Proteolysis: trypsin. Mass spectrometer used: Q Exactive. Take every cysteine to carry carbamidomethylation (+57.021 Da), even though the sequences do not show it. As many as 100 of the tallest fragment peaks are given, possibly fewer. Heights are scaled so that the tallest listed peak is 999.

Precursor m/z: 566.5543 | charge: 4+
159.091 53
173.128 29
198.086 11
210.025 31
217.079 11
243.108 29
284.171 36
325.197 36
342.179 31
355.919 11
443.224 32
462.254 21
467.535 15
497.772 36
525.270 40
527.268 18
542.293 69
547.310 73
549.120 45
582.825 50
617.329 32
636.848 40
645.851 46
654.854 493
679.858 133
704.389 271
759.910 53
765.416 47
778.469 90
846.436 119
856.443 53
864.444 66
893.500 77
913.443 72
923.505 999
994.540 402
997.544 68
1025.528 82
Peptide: TVNQVWQVGSAVTDGRPAIHK
Confidence: very high
Modifications: none; Elemental formula: C99H159N31O30; Calculated mass: 2262.1869 Da; Precursor mass error: +0.5 ppm
Explained peaks:
mz,ion
284.17,y2
778.47,y7
893.50,y8
994.54,y9
497.77,y9^2
547.31,y10^2
582.83,y11^2
654.85,y13^2
704.39,y14^2
443.22,b4
542.29,b5
856.44,b7
617.33,y12-H2O^2
645.85,y13-H2O^2
759.91,y15-NH3^2
525.27,b5-NH3
173.13,a2
243.11,int NQ
325.20,int RPA
342.18,int VNQ
159.09,imm(W)